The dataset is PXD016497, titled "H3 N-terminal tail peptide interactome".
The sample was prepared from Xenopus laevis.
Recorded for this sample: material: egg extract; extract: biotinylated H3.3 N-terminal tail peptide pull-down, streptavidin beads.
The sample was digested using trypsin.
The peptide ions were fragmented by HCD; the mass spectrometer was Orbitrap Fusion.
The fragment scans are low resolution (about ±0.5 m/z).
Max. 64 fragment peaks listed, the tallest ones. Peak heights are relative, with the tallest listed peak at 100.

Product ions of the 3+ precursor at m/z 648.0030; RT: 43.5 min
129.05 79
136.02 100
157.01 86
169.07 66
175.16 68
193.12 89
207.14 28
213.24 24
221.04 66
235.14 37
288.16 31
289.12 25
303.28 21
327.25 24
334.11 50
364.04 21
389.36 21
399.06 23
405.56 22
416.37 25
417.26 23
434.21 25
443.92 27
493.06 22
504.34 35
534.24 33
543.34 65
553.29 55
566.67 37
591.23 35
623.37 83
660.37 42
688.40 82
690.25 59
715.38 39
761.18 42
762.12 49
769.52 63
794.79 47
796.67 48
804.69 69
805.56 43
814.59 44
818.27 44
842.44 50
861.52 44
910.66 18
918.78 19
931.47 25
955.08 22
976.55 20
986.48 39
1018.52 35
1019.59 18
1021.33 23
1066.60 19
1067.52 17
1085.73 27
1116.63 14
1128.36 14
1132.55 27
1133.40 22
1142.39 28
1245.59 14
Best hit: GYIAYELNSLQHHQLR (confidence 99%)
Molecular formula: C87H132N26O25
Calculated mass: 1940.9857 Da
Share of listed intensity explained: 43%
Bond coverage: 12 of 15
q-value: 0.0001
From protein: acetyl-CoA carboxylase (LOC108715603, A0A1L8HZX3)
Taxon: Xenopus laevis
Observed mass: 1940.987 Da
Residues the ladder does not order: G1-Y2, Y5-E6, H13-Q14
Fragment assignments:
  175.16 y1
  288.16 y2
  553.29 y4
  690.25 y5
  818.27 y6
  931.47 y7
  1018.52 y8
  1132.55 y9
  566.67 y9(2+)
  1245.59 y10
  623.37 y10(2+)
  769.52 y12(2+)
  804.69 y13(2+)
  861.52 y14(2+)
  221.04 b2
  334.11 b3
  157.01 y1-H2O
  193.12 a2
  136.02 imm(Y)
  1019.59 y8 iso1
  1133.40 y9 iso1